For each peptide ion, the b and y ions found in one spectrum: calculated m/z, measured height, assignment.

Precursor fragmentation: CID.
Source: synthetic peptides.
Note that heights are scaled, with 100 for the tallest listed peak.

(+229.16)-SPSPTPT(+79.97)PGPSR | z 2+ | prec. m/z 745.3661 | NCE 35
  m/z 317.202 intensidad 6 b1
  m/z 359.204 intensidad 2 y3
  m/z 495.226 intensidad 3 y9 2+
  m/z 501.287 intensidad 3 b3
  m/z 513.278 intensidad 100 y5
  m/z 587.269 intensidad 1 y11 2+
  m/z 694.292 intensidad 1 y6
  m/z 699.387 intensidad 10 b5
  m/z 791.345 intensidad 4 y7
  m/z 977.454 intensidad 6 b7
  m/z 989.445 intensidad 1 y9
  m/z 1076.477 intensidad 2 y10
  m/z 1131.528 intensidad 2 b9
  m/z 1173.530 intensidad 4 y11
  m/z 1315.613 intensidad 2 b11

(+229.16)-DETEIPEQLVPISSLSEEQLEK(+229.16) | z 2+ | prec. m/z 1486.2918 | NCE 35
  m/z 474.240 intensidad 6 b2
  m/z 505.318 intensidad 3 y2
  m/z 575.287 intensidad 5 b3
  m/z 618.402 intensidad 2 y3
  m/z 704.330 intensidad 45 b4
  m/z 746.461 intensidad 6 y4
  m/z 817.414 intensidad 71 b5
  m/z 875.504 intensidad 5 y5
  m/z 1004.546 intensidad 2 y6
  m/z 1043.509 intensidad 5 b7
  m/z 1091.578 intensidad 9 y7
  m/z 1171.568 intensidad 10 b8
  m/z 1204.662 intensidad 8 y8
  m/z 1284.652 intensidad 27 b9
  m/z 1291.694 intensidad 11 y9
  m/z 1314.197 intensidad 1 y21 2+
  m/z 1378.726 intensidad 12 y10
  m/z 1383.720 intensidad 55 b10
  m/z 1588.863 intensidad 100 y12
  m/z 1593.857 intensidad 5 b12
  m/z 1680.889 intensidad 1 b13
  m/z 1687.932 intensidad 14 y13
  m/z 1767.921 intensidad 2 b14
  m/z 1801.016 intensidad 5 y14
  m/z 1929.074 intensidad 5 y15

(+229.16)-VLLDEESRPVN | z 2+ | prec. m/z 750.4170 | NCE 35
  m/z 329.182 intensidad 19 y3
  m/z 442.323 intensidad 18 b2
  m/z 485.283 intensidad 2 y4
  m/z 555.407 intensidad 29 b3
  m/z 572.315 intensidad 44 y5
  m/z 586.301 intensidad 48 y10 2+
  m/z 634.856 intensidad 11 b9 2+
  m/z 670.434 intensidad 100 b4
  m/z 684.390 intensidad 64 b10 2+
  m/z 701.358 intensidad 17 y6
  m/z 799.476 intensidad 16 b5
  m/z 830.400 intensidad 42 y7
  m/z 928.519 intensidad 51 b6
  m/z 945.427 intensidad 11 y8
  m/z 1015.551 intensidad 5 b7
  m/z 1058.511 intensidad 12 y9
  m/z 1171.595 intensidad 27 y10

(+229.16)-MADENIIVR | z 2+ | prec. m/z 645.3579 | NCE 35
  m/z 274.187 intensidad 3 y2
  m/z 361.211 intensidad 16 b1
  m/z 387.271 intensidad 3 y3
  m/z 429.738 intensidad 2 y7 2+
  m/z 432.248 intensidad 17 b2
  m/z 500.355 intensidad 3 y4
  m/z 547.275 intensidad 100 b3
  m/z 614.398 intensidad 31 y5
  m/z 676.317 intensidad 17 b4
  m/z 743.441 intensidad 100 y6
  m/z 790.360 intensidad 29 b5
  m/z 858.468 intensidad 14 y7
  m/z 903.444 intensidad 39 b6
  m/z 929.505 intensidad 31 y8
  m/z 1016.528 intensidad 31 b7
  m/z 1115.597 intensidad 30 b8

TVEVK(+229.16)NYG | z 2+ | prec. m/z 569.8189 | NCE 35
  m/z 201.123 intensidad 6 b2
  m/z 239.103 intensidad 8 y2
  m/z 330.166 intensidad 8 b3
  m/z 353.146 intensidad 5 y3
  m/z 355.705 intensidad 2 y4 2+
  m/z 393.750 intensidad 4 b5 2+
  m/z 405.240 intensidad 3 y5 2+
  m/z 429.234 intensidad 10 b4
  m/z 450.771 intensidad 12 b6 2+
  m/z 469.761 intensidad 43 y6 2+
  m/z 519.295 intensidad 17 y7 2+
  m/z 532.303 intensidad 100 b7 2+
  m/z 710.403 intensidad 20 y4
  m/z 786.492 intensidad 21 b5
  m/z 809.472 intensidad 11 y5
  m/z 900.535 intensidad 9 b6
  m/z 938.514 intensidad 15 y6

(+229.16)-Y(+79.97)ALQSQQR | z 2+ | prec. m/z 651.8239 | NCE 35
  m/z 303.178 intensidad 22 y2
  m/z 380.209 intensidad 3 y6 2+
  m/z 415.728 intensidad 2 y7 2+
  m/z 431.236 intensidad 20 y3
  m/z 473.200 intensidad 30 b1
  m/z 518.268 intensidad 63 y4
  m/z 544.237 intensidad 37 b2
  m/z 646.327 intensidad 6 y5
  m/z 657.321 intensidad 22 b3
  m/z 759.411 intensidad 21 y6
  m/z 785.380 intensidad 100 b4
  m/z 830.448 intensidad 34 y7
  m/z 872.412 intensidad 14 b5
  m/z 1000.470 intensidad 24 b6
  m/z 1128.529 intensidad 39 b7

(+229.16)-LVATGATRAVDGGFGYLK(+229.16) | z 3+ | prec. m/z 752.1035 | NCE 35
  m/z 343.254 intensidad 8 b1
  m/z 376.276 intensidad 9 y1
  m/z 442.323 intensidad 7 b2
  m/z 489.360 intensidad 6 y2
  m/z 500.311 intensidad 5 b8 2+
  m/z 513.360 intensidad 7 b3
  m/z 535.830 intensidad 2 b9 2+
  m/z 585.364 intensidad 4 b10 2+
  m/z 614.407 intensidad 3 b4
  m/z 642.877 intensidad 100 b11 2+
  m/z 652.423 intensidad 3 y3
  m/z 671.429 intensidad 6 b5
  m/z 699.899 intensidad 3 b13 2+
  m/z 706.398 intensidad 2 y11 2+
  m/z 709.445 intensidad 9 y4
  m/z 742.466 intensidad 5 b6
  m/z 773.433 intensidad 3 b14 2+
  m/z 792.441 intensidad 1 y13 2+
  m/z 801.944 intensidad 5 b15 2+
  m/z 820.952 intensidad 3 y14 2+
  m/z 843.514 intensidad 6 b7
  m/z 856.513 intensidad 3 y5
  m/z 871.475 intensidad 7 y15 2+
  m/z 883.475 intensidad 7 b16 2+
  m/z 906.994 intensidad 17 y16 2+
  m/z 913.534 intensidad 3 y6
  m/z 940.017 intensidad 7 b17 2+
  m/z 956.528 intensidad 24 y17 2+
  m/z 970.556 intensidad 78 y7
  m/z 1085.583 intensidad 5 y8
  m/z 1184.651 intensidad 1 y9
  m/z 1255.688 intensidad 2 y10
  m/z 1284.747 intensidad 3 b11

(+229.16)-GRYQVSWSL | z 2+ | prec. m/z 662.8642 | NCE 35
  m/z 219.134 intensidad 3 y2
  m/z 367.711 intensidad 5 b4 2+
  m/z 405.213 intensidad 2 y3
  m/z 417.245 intensidad 5 b5 2+
  m/z 443.293 intensidad 5 b2
  m/z 460.761 intensidad 17 b6 2+
  m/z 492.245 intensidad 9 y4
  m/z 553.801 intensidad 24 b7 2+
  m/z 591.314 intensidad 1 y5
  m/z 597.317 intensidad 75 b8 2+
  m/z 606.356 intensidad 100 b3
  m/z 734.415 intensidad 3 b4
  m/z 833.483 intensidad 6 b5
  m/z 920.515 intensidad 10 b6
  m/z 1038.537 intensidad 1 y8
  m/z 1106.594 intensidad 6 b7
  m/z 1193.626 intensidad 2 b8

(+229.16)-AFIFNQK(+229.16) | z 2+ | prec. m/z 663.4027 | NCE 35
  m/z 301.207 intensidad 42 b1
  m/z 376.276 intensidad 48 y1
  m/z 448.276 intensidad 73 b2
  m/z 504.334 intensidad 21 y2
  m/z 513.303 intensidad 3 y6 2+
  m/z 561.360 intensidad 72 b3
  m/z 618.377 intensidad 47 y3
  m/z 708.428 intensidad 27 b4
  m/z 765.446 intensidad 100 y4
  m/z 822.471 intensidad 19 b5
  m/z 878.530 intensidad 48 y5
  m/z 950.530 intensidad 23 b6
  m/z 1025.598 intensidad 56 y6

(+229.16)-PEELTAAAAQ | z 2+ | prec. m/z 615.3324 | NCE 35
  m/z 218.114 intensidad 16 y2
  m/z 289.151 intensidad 7 y3
  m/z 360.188 intensidad 5 y4
  m/z 431.225 intensidad 5 y5
  m/z 456.266 intensidad 2 b2
  m/z 532.273 intensidad 25 y6
  m/z 585.308 intensidad 4 b3
  m/z 645.357 intensidad 4 y7
  m/z 698.392 intensidad 9 b4
  m/z 799.440 intensidad 14 b5
  m/z 870.477 intensidad 16 b6
  m/z 941.514 intensidad 32 b7
  m/z 1012.551 intensidad 63 b8
  m/z 1083.588 intensidad 100 b9

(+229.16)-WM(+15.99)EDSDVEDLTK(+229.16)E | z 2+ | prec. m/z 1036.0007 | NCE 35
  m/z 505.318 intensidad 14 y2
  m/z 719.450 intensidad 100 y4
  m/z 807.354 intensidad 43 b4
  m/z 834.477 intensidad 29 y5
  m/z 962.474 intensidad 86 b12 2+
  m/z 963.520 intensidad 57 y6
  m/z 1009.413 intensidad 43 b6
  m/z 1062.588 intensidad 57 y7
  m/z 1264.647 intensidad 86 y9
  m/z 1352.551 intensidad 43 b9
  m/z 1379.674 intensidad 14 y10

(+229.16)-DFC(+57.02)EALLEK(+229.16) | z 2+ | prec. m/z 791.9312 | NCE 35
  m/z 345.197 intensidad 58 b1
  m/z 376.276 intensidad 96 y1
  m/z 401.765 intensidad 4 y5 2+
  m/z 466.287 intensidad 2 y6 2+
  m/z 492.266 intensidad 23 b2
  m/z 505.318 intensidad 74 y2
  m/z 546.302 intensidad 5 y7 2+
  m/z 618.402 intensidad 78 y3
  m/z 619.836 intensidad 24 y8 2+
  m/z 652.296 intensidad 36 b3
  m/z 731.486 intensidad 56 y4
  m/z 781.339 intensidad 64 b4
  m/z 802.524 intensidad 54 y5
  m/z 852.376 intensidad 83 b5
  m/z 931.566 intensidad 38 y6
  m/z 965.460 intensidad 100 b6
  m/z 1078.544 intensidad 66 b7
  m/z 1091.597 intensidad 42 y7
  m/z 1207.587 intensidad 66 b8
  m/z 1238.665 intensidad 45 y8

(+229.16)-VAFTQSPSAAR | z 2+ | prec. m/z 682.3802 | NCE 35
  m/z 317.193 intensidad 1 y3
  m/z 329.239 intensidad 38 b1
  m/z 400.276 intensidad 35 b2
  m/z 404.225 intensidad 1 y4
  m/z 409.212 intensidad 5 y8 2+
  m/z 501.278 intensidad 15 y5
  m/z 547.344 intensidad 25 b3
  m/z 588.310 intensidad 16 y6
  m/z 648.392 intensidad 24 b4
  m/z 716.369 intensidad 13 y7
  m/z 776.450 intensidad 26 b5
  m/z 817.416 intensidad 37 y8
  m/z 863.482 intensidad 45 b6
  m/z 964.485 intensidad 44 y9
  m/z 1035.522 intensidad 100 y10
  m/z 1047.567 intensidad 5 b8
  m/z 1118.604 intensidad 9 b9
  m/z 1189.641 intensidad 17 b10